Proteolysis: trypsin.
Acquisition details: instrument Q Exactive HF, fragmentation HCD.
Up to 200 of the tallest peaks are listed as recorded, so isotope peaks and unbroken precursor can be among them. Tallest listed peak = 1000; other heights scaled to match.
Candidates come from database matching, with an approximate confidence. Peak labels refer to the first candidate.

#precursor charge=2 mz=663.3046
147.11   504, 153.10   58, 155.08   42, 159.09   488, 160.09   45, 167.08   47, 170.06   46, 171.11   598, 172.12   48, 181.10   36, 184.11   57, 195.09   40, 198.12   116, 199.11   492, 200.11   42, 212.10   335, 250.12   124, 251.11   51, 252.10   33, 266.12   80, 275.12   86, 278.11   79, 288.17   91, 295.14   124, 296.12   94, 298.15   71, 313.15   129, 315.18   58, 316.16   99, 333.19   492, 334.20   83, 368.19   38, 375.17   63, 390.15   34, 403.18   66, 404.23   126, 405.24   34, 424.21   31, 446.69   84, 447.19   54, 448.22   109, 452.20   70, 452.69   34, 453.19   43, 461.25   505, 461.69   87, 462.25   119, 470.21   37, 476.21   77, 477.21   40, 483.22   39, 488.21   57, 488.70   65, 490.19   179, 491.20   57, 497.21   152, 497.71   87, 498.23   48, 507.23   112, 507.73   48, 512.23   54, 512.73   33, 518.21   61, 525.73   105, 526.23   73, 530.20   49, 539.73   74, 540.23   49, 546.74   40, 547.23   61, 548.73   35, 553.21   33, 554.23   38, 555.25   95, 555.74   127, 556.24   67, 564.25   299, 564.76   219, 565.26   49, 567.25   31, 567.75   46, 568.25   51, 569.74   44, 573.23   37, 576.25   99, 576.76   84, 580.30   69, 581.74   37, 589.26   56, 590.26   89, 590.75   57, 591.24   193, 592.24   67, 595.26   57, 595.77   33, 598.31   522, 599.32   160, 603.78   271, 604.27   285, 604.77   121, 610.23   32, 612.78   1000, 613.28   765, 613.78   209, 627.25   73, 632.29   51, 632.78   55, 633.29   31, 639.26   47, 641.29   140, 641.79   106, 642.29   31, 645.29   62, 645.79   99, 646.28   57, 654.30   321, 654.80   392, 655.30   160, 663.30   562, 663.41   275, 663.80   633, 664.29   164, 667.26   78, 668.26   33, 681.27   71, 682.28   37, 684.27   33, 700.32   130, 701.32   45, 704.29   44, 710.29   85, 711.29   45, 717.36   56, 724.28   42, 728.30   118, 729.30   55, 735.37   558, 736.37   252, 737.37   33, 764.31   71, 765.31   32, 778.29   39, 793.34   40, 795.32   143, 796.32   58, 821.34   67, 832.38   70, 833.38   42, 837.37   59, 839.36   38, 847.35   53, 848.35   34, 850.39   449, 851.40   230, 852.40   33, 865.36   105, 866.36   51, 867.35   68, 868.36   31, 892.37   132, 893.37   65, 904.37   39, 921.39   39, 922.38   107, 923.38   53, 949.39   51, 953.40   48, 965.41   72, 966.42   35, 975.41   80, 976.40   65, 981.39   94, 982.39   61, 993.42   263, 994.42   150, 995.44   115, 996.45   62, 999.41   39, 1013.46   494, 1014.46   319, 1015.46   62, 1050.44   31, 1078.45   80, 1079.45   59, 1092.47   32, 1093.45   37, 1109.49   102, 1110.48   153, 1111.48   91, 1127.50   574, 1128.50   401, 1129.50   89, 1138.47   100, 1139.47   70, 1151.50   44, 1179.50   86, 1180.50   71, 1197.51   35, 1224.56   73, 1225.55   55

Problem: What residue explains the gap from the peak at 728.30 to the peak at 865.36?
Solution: That is a gap of 137.06, so it matches histidine (H) (residue mass 137.06).

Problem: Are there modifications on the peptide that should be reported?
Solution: No reportable modification.

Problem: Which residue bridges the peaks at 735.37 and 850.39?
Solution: The match is aspartate (D): gap 115.02, residue mass 115.03.

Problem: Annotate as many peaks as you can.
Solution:
y1+	147.11
W immonium	159.09
W immonium M+1	160.09
a2+	171.11
a2+ M+1	172.12
b2-H2O+	181.10
PN-CO internal	184.11
HG internal	195.09
b2+	199.11
b2+ M+1	200.11
PN internal	212.10
NY-CO internal	250.12
HGA internal	266.12
HH internal	275.12
NY internal	278.11
b3-H2O+	295.14
b3-NH3+	296.12
b3+	313.15
y2-H2O+	315.18
y2-NH3+	316.16
y2+	333.19
y2+ M+1	334.20
y6++	368.19
PNY internal	375.17
DHH internal	390.15
HHGA internal	403.18
a4+	448.22
HGAW internal	452.20
b8-H2O++	452.69
y4+	461.25
b8++	461.69
y4+ M+1	462.25
b4+	476.21
b9-H2O++	488.21
b9-NH3++	488.70
PNYD internal	490.19
PNYD internal M+1	491.20
b9++	497.21
b9++ M+1	497.71
y8-H2O++	498.23
y8++	507.23
y8++ M+1	507.73
NYDH internal	530.20
YDHH internal	553.21
y9-H2O++	555.25
y9-NH3++	555.74
y9-NH3++ M+1	556.24
y9++	564.25
y9++ M+1	564.76
y9++ M+2	565.26
b5-H2O+	573.23
b10-NH3++	581.74
b10++	590.26
b10++ M+1	590.75
b5+	591.24
b5+ M+1	592.24
y5+	598.31
y10-H2O++	603.78
y10-H2O++ M+1	604.27
y10-H2O++ M+2	604.77
y10++	612.78
y10++ M+1	613.28
y10++ M+2	613.78
PNYDH internal	627.25
precursor-H2O++	654.30
precursor-NH3++	654.80
precursor-NH3++ M+1	655.30
precursor++	663.30
precursor++ M+1	663.80
b6-H2O+	710.29
b6-H2O+ M+1	711.29
b6+	728.30
b6+ M+1	729.30
y6+	735.37
y6+ M+1	736.37
y6+ M+2	737.37
PNYDHH internal	764.31
PNYDHH internal M+1	765.31
y7-H2O+	832.38
a7+	837.37
b7-H2O+	847.35
b7-H2O+ M+1	848.35
y7+	850.39
y7+ M+1	851.40
y7+ M+2	852.40
b7+	865.36
b7+ M+1	866.36
b8-H2O+	904.37
b8+	922.38
b8+ M+1	923.38
b9-H2O+	975.41
b9-H2O+ M+1	976.40
b9+	993.42
b9+ M+1	994.42
y8-H2O+	995.44
y8-H2O+ M+1	996.45
y8+	1013.46
y8+ M+1	1014.46
y8+ M+2	1015.46
y9-H2O+	1109.49
y9-NH3+	1110.48
y9-NH3+ M+1	1111.48
y9+	1127.50
y9+ M+1	1128.50
y9+ M+2	1129.50
a10+	1151.50
b10+	1179.50
b10+ M+1	1180.50
y10+	1224.56
y10+ M+1	1225.55

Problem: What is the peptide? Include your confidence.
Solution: TPNYDHHGAWK, 99%

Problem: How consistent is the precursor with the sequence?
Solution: Taking 663.3047 as the calculated m/z, the error equals -0.2 ppm.

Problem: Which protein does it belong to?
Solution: Seminal plasma protein HSP-1 (P81121), residues 108 to 118; the same sequence is also encoded elsewhere (other genes: 3).